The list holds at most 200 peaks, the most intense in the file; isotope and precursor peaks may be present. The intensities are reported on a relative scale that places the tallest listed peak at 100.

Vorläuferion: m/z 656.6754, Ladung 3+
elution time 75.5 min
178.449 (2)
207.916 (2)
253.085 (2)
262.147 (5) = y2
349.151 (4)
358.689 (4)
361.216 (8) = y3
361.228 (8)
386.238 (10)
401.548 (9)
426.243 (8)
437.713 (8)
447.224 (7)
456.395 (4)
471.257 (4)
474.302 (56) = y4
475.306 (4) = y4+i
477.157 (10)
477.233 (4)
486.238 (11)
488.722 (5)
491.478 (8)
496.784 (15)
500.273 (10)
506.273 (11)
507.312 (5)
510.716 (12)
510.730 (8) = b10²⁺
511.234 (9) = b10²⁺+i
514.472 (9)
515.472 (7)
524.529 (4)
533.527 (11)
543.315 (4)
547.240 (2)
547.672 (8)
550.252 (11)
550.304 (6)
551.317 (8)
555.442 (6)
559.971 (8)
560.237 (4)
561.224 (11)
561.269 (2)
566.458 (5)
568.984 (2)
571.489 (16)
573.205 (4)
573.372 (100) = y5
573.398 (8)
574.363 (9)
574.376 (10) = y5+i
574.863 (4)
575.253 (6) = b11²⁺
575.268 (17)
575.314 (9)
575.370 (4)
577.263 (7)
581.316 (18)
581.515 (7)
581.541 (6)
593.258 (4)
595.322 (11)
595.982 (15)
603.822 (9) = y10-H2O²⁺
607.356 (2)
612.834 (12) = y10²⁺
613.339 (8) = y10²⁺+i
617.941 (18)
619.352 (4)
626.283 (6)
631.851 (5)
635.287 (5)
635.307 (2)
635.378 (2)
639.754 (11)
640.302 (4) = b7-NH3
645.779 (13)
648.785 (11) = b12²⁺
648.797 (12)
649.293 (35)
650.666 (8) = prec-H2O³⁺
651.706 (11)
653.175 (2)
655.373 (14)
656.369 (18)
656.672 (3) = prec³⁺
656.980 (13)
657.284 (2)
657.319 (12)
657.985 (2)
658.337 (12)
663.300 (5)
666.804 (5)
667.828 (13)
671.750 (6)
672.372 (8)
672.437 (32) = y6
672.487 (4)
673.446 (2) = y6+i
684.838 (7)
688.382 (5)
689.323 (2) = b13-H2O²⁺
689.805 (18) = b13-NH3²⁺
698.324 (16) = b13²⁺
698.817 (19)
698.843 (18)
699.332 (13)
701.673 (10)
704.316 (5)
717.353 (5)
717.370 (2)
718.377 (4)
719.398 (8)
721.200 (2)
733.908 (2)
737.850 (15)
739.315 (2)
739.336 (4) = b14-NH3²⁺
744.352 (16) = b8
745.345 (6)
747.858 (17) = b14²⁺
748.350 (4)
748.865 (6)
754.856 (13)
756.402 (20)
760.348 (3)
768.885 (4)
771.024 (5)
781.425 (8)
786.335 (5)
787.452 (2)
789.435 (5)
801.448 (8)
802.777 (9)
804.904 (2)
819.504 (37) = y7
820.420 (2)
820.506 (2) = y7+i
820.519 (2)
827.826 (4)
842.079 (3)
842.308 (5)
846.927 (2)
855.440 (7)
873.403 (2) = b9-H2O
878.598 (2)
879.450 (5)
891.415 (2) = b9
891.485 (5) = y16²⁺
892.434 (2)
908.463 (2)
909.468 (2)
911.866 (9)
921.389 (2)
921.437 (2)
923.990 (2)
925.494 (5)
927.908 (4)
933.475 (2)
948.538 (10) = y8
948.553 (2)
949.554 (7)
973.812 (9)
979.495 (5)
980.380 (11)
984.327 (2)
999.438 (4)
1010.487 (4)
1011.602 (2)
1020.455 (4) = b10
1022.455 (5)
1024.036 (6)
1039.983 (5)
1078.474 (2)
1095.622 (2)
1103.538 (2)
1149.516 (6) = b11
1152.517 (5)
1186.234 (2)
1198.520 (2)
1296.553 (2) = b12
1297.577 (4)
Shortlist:
1. ADKDGAVSFEEFVVLVSR, probability 0.90
Precursor error: +2.2 ppm; Intensity explained: 30%; Bond coverage: 10 of 17; Source protein: Protein S100-A12 (S100A12, P79105); Position in protein: 63-80; Specificity: one end was not made by the enzyme

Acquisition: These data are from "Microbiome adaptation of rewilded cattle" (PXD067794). The sample analysed here came from Bos taurus. Sample conditions: material: feces; setting: rewilded free-ranging herd, forest and coastal foraging; extract: microbial cell protein, in-gel tryptic digest. The digest was prepared with trypsin. Acquisition was done on timsTOF Pro.